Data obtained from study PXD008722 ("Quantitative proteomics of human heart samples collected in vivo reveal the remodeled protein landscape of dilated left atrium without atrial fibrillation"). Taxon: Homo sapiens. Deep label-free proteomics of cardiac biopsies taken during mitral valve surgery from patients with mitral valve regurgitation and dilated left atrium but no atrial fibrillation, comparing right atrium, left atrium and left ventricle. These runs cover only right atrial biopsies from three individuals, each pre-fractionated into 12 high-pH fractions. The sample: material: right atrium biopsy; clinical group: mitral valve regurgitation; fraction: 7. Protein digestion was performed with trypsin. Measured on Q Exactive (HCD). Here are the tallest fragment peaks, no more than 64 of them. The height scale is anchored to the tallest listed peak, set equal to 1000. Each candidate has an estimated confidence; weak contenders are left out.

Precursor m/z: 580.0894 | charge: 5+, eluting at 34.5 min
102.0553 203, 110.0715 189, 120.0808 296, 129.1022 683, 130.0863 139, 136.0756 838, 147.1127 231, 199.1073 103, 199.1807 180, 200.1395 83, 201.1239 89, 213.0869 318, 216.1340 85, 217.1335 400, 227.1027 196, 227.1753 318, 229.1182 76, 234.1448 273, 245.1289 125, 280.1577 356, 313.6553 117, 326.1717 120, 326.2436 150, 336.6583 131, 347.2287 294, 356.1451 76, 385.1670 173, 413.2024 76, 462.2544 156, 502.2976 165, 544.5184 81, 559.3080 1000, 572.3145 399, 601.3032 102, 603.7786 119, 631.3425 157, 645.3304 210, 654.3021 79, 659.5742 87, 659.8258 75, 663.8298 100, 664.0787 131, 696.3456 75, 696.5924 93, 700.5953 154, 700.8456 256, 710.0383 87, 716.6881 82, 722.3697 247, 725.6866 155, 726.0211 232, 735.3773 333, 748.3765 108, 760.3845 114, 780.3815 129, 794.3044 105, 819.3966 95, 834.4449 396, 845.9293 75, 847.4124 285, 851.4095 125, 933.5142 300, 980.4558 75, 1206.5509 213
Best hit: PFGNTHN[Deamidated]KFKLNYKPEEEYPDLSK (prob. 65%); or PFGNTHNKFKLN[Deamidated]YKPEEEYPDLSK (prob. 20%); or PFGN[Deamidated]THNKFKLNYKPEEEYPDLSK (prob. 10%)
The fragments leave the site open.
Source protein: Creatine kinase M-type (CKM, P06732); Organism: Homo sapiens; Observed mass: 2895.411 Da
Matched peaks (best match): y1 147.1127, y2 234.1448, y3 347.2287, y4 462.2544, y5 559.3080, y5++ 280.1577, y6 722.3697, y7 851.4095, y8 980.4558, y10 1206.5509, y10++ 603.7786, y17+++ 710.0383, y18+++ 748.3765, b2 245.1289, b6 654.3021, b7++ 385.1670, b14++ 845.9293, b18+++ 725.6866, y1-H2O 129.1022, y1-NH3 130.0863, y2-H2O 216.1340, a2 217.1335, internal-PE-CO 199.1073, internal-LS 201.1239, internal-PD 213.0869, internal-PE 227.1027, internal-DL 229.1182, internal-PDL 326.1717, internal-PEE 356.1451, internal-PDLS 413.2024, Imm-E 102.0553, Imm-H 110.0715, Imm-F 120.0808, Imm-Y 136.0756, b18+++ M+1 726.0211